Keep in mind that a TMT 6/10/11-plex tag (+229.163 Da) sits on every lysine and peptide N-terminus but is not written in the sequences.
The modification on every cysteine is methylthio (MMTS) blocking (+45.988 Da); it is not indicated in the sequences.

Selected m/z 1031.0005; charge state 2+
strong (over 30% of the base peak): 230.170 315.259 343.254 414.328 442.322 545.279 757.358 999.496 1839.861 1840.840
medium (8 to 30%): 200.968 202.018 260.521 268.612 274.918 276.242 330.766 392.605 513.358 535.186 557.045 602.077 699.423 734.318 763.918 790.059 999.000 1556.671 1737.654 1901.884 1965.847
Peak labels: 230.170 (intact tag); 315.259 (a1); 343.254 (b1); 414.328 (a2); 442.322 (b2); 513.358 (b3); 545.279 (y5); 699.423 (b5); 757.358 (y7); 999.000 (precursor-CH4SO++); 999.496 (precursor-CH4SO++ M+1)
Likeliest peptide: LVAGEM[Oxidation]SQNEPDQGGQR (highly likely)
Calculated monoisotopic mass: 2059.9796 Da; Intensity explained: 58%; From protein: 3-hydroxyacyl-CoA dehydrogenase type-2 (HSD17B10, G1TES6); Position in protein: 230-246; Neutral mass: 2059.986 Da

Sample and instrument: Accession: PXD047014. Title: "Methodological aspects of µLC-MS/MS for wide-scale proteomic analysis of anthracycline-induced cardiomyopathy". Biological source: Oryctolagus cuniculus. Sample details: strain: New Zealand White; material: left ventricular myocardium; tmt channels: daunorubicin-treated and saline control, 3 animals each. The digestion used trypsin. The mass spectrometer used was Q Exactive, with HCD as the fragmentation method.